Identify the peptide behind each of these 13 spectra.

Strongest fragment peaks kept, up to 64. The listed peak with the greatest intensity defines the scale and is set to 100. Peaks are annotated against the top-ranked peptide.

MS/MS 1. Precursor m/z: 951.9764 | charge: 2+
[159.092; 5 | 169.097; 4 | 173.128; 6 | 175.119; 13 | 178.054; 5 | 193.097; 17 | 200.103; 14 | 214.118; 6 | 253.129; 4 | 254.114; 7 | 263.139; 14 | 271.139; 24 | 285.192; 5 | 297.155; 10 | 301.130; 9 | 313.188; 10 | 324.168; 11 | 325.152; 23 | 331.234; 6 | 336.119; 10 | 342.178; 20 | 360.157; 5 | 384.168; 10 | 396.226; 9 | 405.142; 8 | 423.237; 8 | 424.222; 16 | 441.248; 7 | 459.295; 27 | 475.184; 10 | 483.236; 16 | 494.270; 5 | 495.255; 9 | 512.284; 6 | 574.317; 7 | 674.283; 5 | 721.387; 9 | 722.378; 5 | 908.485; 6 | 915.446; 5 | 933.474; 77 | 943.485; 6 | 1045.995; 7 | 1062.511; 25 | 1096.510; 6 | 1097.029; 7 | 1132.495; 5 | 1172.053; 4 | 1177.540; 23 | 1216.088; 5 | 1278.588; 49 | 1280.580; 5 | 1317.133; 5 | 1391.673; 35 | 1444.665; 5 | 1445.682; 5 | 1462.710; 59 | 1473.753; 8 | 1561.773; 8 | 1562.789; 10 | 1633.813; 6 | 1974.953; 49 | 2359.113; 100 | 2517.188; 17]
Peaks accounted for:
331.234 y(3)
459.295 y(5)
574.317 y(6)
721.387 y(7)
933.474 y(9)
1062.511 y(10)
1177.540 y(11)
1278.588 y(12)
1391.673 y(13)
1462.710 y(14)
1561.773 y(15)
200.103 b(2)
271.139 b(3)
342.178 b(4)
441.248 b(5)
512.284 b(6)
1444.665 b(14)
1445.682 y(14)-NH3
253.129 b(3)-H2O
254.114 b(3)-NH3
324.168 b(4)-H2O
325.152 b(4)-NH3
423.237 b(5)-H2O
424.222 b(5)-NH3
494.270 b(6)-H2O
495.255 b(6)-NH3
214.118 int. AAA
313.188 int. AAAV
360.157 int. PDF
475.184 int. PDFD
1562.789 y(15) M+1
ID: QAAAVALTDEPDFDGAALK - 0.99

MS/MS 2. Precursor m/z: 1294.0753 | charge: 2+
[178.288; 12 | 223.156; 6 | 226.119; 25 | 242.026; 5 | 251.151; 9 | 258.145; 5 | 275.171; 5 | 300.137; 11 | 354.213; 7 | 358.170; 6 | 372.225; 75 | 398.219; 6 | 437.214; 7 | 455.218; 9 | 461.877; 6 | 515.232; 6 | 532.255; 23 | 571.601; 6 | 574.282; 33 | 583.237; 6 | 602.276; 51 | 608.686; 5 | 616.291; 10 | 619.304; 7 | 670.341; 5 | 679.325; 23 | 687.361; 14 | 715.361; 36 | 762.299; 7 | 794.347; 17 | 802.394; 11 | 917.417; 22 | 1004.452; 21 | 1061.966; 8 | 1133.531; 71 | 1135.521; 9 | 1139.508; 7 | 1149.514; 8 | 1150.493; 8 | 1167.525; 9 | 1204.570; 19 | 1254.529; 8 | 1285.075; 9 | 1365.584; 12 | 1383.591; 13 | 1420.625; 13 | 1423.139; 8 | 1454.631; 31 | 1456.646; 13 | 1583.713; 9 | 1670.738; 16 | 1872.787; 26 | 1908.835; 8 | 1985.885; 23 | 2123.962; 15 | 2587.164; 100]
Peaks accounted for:
275.171 y(2)
372.225 y(3)
532.255 y(4)
679.325 y(5)
794.347 y(6)
1133.531 y(9)
1204.570 y(10)
1583.713 y(13)
1670.738 y(14)
1872.787 y(16)
1985.885 y(17)
1061.966 y(18)²⁺
1135.521 y(19)²⁺
602.276 b(5)
715.361 b(6)
802.394 b(7)
917.417 b(8)
1004.452 b(9)
1167.525 b(10)
1383.591 b(12)
1454.631 b(13)
1908.835 b(17)
258.145 y(2)-NH3
354.213 y(3)-H2O
515.232 y(4)-NH3
300.137 b(3)-H2O
1149.514 b(10)-H2O
1365.584 b(12)-H2O
574.282 a(5)
687.361 a(6)
1285.075 precursor-H2O²⁺
2587.164 precursor
223.156 int. HL-CO
226.119 int. PQ
251.151 int. HL
398.219 int. FHL
ID: VSMFHLSDSYSEAPLEDFC[Carbamidomethyl]PQK - 0.99

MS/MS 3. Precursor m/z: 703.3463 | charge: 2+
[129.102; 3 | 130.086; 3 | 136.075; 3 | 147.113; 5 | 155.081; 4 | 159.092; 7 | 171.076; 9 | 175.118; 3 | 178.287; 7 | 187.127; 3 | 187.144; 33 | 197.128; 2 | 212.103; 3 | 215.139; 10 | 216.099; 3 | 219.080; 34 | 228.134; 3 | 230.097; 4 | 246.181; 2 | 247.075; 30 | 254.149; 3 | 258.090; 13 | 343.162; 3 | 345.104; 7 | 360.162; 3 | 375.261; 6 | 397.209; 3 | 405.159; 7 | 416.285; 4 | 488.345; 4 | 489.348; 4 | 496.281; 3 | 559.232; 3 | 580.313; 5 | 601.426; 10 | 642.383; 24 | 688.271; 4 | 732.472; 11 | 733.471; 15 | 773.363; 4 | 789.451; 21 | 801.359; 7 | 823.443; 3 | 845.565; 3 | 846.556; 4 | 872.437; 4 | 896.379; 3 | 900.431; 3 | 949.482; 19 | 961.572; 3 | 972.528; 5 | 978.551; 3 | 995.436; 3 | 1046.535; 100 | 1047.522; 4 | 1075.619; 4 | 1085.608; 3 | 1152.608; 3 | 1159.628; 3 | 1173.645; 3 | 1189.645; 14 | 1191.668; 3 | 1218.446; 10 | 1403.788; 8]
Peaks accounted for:
147.113 y(1)
246.181 y(2)
416.285 y(4)
642.383 y(6)
789.451 y(7)
949.482 y(8)
1046.535 y(9)
1159.628 y(10)
580.313 y(10)²⁺
247.075 b(2)
360.162 b(3)
129.102 y(1)-H2O
130.086 y(1)-NH3
219.080 a(2)
230.097 int. PC[Carbamidomethyl]-CO
258.090 int. PC[Carbamidomethyl]
397.209 int. PEGL
405.159 int. PC[Carbamidomethyl]F
ID: DMLPC[Carbamidomethyl]FPEGLVK - 0.99

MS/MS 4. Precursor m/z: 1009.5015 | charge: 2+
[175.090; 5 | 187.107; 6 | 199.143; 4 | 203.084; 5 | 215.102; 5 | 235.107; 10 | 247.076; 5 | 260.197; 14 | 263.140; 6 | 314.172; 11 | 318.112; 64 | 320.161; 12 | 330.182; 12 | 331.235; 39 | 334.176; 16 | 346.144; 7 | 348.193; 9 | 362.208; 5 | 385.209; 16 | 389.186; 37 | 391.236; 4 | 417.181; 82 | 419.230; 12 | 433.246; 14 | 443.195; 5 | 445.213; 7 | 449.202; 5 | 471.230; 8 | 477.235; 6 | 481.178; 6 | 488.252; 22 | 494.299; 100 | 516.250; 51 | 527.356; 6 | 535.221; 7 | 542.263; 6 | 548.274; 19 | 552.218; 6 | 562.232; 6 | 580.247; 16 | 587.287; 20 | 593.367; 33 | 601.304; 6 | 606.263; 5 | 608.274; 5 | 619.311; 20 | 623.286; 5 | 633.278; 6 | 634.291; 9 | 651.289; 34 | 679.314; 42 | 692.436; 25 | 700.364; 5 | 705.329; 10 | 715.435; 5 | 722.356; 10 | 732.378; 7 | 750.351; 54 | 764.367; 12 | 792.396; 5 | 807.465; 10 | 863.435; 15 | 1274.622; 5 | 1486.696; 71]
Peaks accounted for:
527.356 y(5)
715.435 y(7)
1274.622 y(12)
1486.696 y(14)
348.193 b(3)
419.230 b(4)
330.182 b(3)-H2O
391.236 a(4)
ID: VTFALPDDEAEDTSPLAVK - 0.90

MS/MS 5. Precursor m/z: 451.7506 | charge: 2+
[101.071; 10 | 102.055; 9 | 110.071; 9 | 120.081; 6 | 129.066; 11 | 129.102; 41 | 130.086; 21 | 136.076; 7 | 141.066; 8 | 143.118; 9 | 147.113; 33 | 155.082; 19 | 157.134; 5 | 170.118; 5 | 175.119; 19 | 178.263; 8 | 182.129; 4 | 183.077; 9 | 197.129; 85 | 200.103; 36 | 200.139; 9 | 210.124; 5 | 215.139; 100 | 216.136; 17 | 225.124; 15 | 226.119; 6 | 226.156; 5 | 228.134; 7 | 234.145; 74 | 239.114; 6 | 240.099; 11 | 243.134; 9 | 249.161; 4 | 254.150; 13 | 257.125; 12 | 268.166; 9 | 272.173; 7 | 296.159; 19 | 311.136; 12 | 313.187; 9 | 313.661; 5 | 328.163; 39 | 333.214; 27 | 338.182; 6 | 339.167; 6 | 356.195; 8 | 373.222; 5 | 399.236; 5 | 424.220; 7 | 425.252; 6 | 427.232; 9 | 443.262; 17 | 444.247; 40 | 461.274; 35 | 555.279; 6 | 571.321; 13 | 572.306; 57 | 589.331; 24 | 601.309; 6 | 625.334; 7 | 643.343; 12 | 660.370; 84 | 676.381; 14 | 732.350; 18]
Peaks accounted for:
147.113 y(1)
234.145 y(2)
333.214 y(3)
461.274 y(4)
589.331 y(5)
660.370 y(6)
243.134 b(2)
129.102 y(1)-H2O
130.086 y(1)-NH3
216.136 y(2)-H2O
443.262 y(4)-H2O
444.247 y(4)-NH3
571.321 y(5)-H2O
572.306 y(5)-NH3
643.343 y(6)-NH3
225.124 b(2)-H2O
296.159 b(3)-H2O
424.220 b(4)-H2O
102.055 a(1)
215.139 a(2)
200.103 int. AQ
200.139 int. QV-CO
228.134 int. QV
257.125 int. QQ
313.187 int. LAQ
328.163 int. AQQ
356.195 int. QQV
427.232 int. AQQV
101.071 imm(Q)
ID: ELAQQVSK - 0.99

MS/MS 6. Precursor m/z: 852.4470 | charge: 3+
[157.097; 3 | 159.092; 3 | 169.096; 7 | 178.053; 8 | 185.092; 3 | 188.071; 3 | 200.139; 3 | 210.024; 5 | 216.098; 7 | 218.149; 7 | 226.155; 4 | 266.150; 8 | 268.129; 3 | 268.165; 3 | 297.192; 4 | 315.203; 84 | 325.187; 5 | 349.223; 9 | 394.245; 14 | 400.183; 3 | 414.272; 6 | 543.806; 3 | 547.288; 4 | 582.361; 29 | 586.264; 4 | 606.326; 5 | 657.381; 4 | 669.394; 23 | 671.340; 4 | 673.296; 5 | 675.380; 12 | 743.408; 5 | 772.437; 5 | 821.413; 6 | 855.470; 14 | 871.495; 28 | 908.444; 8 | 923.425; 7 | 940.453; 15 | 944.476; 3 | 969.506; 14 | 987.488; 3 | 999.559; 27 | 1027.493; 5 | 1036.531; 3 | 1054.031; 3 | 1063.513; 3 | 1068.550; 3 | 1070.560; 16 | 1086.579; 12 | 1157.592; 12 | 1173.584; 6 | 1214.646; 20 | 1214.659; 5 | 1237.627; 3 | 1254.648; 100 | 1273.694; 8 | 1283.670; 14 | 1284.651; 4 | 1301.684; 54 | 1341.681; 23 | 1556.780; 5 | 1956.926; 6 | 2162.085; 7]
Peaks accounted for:
218.149 y(2)
315.203 y(3)
414.272 y(4)
582.361 y(6)
669.394 y(7)
855.470 y(8)
969.506 y(9)
1070.560 y(10)
1157.592 y(11)
1254.648 y(12)
1341.681 y(13)
671.340 y(13)²⁺
1556.780 y(15)
2162.085 y(21)
226.155 b(2)
394.245 b(4)
675.380 b(7)
772.437 b(8)
871.495 b(9)
999.559 b(10)
1086.579 b(11)
543.806 b(11)²⁺
1214.659 b(12)
1301.684 b(13)
987.488 b(19)²⁺
200.139 y(2)-H2O
297.192 y(3)-H2O
1237.627 y(12)-NH3
1283.670 b(13)-H2O
1284.651 b(13)-NH3
1956.926 b(19)-NH3
1027.493 b(20)-NH3²⁺
1273.694 a(13)
157.097 int. PS-CO
169.096 int. PA
185.092 int. PS
216.098 int. QS
266.150 int. PPA
268.165 int. PAV
325.187 int. PVQ
400.183 int. SQSP
547.288 int. PPAPPS
586.264 int. PSTNW
606.326 int. PPSPVQ
673.296 int. PSTNWS
159.092 imm(W)
ID: KPPAPPSPVQSQSPSTNWSPAVPAK - 0.99

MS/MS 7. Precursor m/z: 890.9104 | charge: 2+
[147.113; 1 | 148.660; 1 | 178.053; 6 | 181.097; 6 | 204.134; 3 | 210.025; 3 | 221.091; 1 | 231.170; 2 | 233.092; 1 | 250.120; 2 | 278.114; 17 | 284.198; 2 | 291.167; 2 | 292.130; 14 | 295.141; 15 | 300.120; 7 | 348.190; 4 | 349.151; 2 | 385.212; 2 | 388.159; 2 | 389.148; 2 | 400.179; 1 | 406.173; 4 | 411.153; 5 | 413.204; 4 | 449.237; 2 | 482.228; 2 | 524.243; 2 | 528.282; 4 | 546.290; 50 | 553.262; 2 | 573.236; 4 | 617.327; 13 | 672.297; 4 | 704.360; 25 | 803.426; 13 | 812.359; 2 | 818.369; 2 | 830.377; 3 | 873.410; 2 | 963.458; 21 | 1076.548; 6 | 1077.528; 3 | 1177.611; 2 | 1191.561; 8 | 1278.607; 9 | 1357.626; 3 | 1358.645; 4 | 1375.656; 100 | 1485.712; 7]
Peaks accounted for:
147.113 y(1)
204.134 y(2)
291.167 y(3)
348.190 y(4)
449.237 y(5)
546.290 y(6)
617.327 y(7)
704.360 y(8)
803.426 y(9)
963.458 y(10)
482.228 y(10)²⁺
1076.548 y(11)
1191.561 y(12)
1278.607 y(13)
1375.656 y(14)
278.114 b(3)
406.173 b(4)
818.369 b(8)
528.282 y(6)-H2O
1485.712 y(15)-H2O
388.159 b(4)-H2O
389.148 b(4)-NH3
573.236 b(6)-NH3
250.120 a(3)
221.091 int. GY
292.130 int. YQ
300.120 int. PSD
349.151 int. GYQ
413.204 int. PSDL
ID: GGYQPSDLC[Carbamidomethyl]VSAPTGSGK - 0.99

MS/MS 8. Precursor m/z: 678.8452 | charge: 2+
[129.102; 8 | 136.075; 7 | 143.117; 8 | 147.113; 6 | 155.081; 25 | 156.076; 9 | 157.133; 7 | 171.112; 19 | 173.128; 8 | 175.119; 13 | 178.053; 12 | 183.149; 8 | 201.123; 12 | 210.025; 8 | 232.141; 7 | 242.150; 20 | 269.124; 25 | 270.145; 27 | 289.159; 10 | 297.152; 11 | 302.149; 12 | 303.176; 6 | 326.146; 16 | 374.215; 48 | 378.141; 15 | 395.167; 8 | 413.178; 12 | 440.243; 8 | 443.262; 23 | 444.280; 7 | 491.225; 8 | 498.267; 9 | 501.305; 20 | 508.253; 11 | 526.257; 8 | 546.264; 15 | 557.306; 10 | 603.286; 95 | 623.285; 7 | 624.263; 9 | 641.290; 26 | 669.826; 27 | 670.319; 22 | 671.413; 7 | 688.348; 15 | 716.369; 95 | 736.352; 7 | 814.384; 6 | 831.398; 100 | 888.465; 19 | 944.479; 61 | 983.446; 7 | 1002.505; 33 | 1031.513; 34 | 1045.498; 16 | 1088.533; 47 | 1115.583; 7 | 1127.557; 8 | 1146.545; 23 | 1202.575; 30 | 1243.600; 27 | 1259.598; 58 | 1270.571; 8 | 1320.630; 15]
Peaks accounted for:
147.113 y(1)
443.262 y(4)
557.306 y(5)
688.348 y(6)
1045.498 y(9)
1146.545 y(10)
1243.600 y(11)
129.102 y(1)-H2O
183.149 a(2)
ID: LPTDELMNPAQK - 0.90

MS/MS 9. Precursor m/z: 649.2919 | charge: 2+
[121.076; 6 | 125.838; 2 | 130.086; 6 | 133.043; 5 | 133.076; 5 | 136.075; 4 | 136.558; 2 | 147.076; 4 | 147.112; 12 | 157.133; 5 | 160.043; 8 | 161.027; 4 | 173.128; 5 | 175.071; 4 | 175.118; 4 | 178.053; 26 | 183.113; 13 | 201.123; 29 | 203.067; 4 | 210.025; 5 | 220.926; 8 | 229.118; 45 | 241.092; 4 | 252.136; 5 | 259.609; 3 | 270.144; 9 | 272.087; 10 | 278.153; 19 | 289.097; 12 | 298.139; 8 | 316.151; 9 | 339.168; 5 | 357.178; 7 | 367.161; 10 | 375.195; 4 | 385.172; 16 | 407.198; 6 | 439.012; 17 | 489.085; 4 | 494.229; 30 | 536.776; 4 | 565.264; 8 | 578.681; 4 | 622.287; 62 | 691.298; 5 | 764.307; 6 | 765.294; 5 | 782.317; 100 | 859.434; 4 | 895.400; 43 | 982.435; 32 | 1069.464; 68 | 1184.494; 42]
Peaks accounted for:
147.112 y(1)
278.153 y(2)
407.198 y(3)
494.229 y(4)
565.264 y(5)
622.287 y(6)
782.317 y(7)
895.400 y(8)
982.435 y(9)
1069.464 y(10)
1184.494 y(11)
229.118 b(2)
316.151 b(3)
130.086 y(1)-NH3
764.307 y(7)-H2O
765.294 y(7)-NH3
298.139 b(3)-H2O
385.172 b(4)-H2O
201.123 a(2)
147.076 int. SS-CO
175.071 int. SS
203.067 int. DS
289.097 int. C[Carbamidomethyl]GA
133.043 imm(C(cam))
ID: LDSSLC[Carbamidomethyl]GASEMK - 0.99

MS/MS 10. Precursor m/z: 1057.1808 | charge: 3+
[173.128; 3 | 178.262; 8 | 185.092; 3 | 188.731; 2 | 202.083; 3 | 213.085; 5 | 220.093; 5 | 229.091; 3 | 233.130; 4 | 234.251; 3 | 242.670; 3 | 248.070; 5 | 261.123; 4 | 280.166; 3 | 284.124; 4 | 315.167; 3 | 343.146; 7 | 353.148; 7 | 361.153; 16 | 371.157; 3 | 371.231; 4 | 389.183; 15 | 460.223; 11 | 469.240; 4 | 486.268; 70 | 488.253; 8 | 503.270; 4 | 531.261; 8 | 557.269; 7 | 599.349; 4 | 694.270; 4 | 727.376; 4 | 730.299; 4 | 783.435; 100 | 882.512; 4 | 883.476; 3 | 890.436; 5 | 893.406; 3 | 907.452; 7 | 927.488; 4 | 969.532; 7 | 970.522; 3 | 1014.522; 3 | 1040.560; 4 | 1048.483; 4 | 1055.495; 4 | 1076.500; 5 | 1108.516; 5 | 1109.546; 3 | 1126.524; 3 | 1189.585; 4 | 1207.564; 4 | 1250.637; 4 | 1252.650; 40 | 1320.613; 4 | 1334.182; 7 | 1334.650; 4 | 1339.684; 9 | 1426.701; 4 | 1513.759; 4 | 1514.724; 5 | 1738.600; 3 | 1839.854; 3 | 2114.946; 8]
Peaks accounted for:
486.268 y(5)
599.349 y(6)
783.435 y(8)
882.512 y(9)
969.532 y(10)
1040.560 y(11)
1252.650 y(13)
1339.684 y(14)
1426.701 y(15)
1513.759 y(16)
248.070 b(2)
361.153 b(3)
460.223 b(4)
531.261 b(5)
727.376 b(7)
927.488 b(9)
1014.522 b(10)
1514.724 b(16)
315.167 y(3)-NH3
469.240 y(5)-NH3
343.146 b(3)-H2O
185.092 int. PS
213.085 int. PD
284.124 int. PDA
371.157 int. SPDA
371.231 int. SLVA
ID: C[Carbamidomethyl]SLVAPVSLSGPSDGSAASSSPDASVPSLPGANK - 0.99

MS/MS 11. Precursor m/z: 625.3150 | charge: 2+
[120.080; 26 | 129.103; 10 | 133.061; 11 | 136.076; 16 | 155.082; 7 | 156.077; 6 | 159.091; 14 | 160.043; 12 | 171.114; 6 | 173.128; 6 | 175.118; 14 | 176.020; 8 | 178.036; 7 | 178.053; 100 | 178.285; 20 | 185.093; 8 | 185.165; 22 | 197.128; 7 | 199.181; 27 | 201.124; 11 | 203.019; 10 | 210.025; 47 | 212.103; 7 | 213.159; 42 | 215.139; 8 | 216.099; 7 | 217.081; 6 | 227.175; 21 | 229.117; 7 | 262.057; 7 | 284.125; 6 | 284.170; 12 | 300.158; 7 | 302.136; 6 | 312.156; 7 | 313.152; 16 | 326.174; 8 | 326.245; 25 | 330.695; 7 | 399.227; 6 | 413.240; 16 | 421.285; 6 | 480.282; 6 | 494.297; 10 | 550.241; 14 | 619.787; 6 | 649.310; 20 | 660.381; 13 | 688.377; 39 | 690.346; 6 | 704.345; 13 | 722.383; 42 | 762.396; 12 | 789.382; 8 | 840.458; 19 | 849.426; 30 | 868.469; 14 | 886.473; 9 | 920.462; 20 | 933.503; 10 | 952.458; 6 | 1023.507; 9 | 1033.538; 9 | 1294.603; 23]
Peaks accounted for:
175.118 y(1)
550.241 y(4)
649.310 y(5)
762.396 y(6)
849.426 y(7)
920.462 y(8)
1033.538 y(9)
217.081 b(2)
312.156 b(3)-H2O
ID: ESLASLVQSC[Carbamidomethyl]R - 0.90

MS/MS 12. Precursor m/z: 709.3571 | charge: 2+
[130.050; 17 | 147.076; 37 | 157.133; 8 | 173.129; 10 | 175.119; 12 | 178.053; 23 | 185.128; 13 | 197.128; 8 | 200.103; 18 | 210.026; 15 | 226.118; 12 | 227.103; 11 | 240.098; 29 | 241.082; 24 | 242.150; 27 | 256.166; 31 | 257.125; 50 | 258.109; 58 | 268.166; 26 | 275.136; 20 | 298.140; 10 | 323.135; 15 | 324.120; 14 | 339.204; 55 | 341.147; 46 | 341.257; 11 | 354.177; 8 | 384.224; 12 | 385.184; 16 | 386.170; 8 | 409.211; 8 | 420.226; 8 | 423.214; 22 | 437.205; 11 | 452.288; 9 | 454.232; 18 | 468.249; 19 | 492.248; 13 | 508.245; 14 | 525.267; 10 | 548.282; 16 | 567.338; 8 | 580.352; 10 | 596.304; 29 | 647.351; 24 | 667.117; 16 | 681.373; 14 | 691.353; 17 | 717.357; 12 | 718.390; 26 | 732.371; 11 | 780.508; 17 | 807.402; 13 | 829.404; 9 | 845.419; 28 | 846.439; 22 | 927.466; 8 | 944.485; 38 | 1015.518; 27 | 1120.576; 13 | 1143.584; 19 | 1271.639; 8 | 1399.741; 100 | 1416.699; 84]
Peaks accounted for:
147.076 y(1)
275.136 y(2)
829.404 y(7)
1120.576 y(10)
298.140 b(3)
492.248 b(5)
717.357 b(7)
845.419 b(8)
944.485 b(9)
1015.518 b(10)
1143.584 b(11)
1271.639 b(12)
130.050 y(1)-NH3
257.125 y(2)-H2O
258.109 y(2)-NH3
385.184 y(3)-H2O
386.170 y(3)-NH3
927.466 b(9)-NH3
354.177 int. PQQ
420.226 int. PPPQ
548.282 int. PPPQQ
647.351 int. PPPQQV
ID: APEPPPQQVAQQQ - 0.99

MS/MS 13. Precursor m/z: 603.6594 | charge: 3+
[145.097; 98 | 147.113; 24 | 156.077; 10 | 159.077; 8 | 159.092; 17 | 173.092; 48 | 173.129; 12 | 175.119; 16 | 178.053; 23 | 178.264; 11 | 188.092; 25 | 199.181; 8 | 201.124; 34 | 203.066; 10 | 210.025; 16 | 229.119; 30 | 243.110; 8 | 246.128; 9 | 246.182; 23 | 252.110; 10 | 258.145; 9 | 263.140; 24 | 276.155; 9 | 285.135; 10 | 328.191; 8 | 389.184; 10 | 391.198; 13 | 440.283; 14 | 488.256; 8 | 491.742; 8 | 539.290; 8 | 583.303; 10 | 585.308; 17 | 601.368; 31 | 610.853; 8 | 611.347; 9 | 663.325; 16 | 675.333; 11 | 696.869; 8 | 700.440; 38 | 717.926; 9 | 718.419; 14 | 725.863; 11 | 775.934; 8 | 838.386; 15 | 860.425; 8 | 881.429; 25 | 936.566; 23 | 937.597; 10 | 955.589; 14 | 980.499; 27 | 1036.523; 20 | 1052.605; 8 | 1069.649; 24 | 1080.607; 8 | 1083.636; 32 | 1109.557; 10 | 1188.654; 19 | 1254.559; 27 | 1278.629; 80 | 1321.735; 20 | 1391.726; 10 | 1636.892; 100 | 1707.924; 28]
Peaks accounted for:
147.113 y(1)
246.182 y(2)
601.368 y(6)
700.440 y(7)
936.566 y(9)
1083.636 y(10)
610.853 y(11)²⁺
1321.735 y(12)
717.926 y(13)²⁺
1636.892 y(15)
1707.924 y(16)
173.092 b(2)
1109.557 b(10)
725.863 b(14)²⁺
145.097 a(2)
159.077 int. AS
201.124 int. DL-CO
203.066 int. SD
229.119 int. DL
243.110 int. GAN
285.135 int. HF
ID: TASDLTHFHVVGANIVK - 0.99

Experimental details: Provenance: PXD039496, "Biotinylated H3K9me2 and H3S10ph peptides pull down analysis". The sample originates from Mus musculus. The peptides result from digestion with trypsin. MS instrument: Orbitrap Fusion Lumos. The peak lists were processed by MaxQuant, which moves fragments of known charge to their 1+ m/z.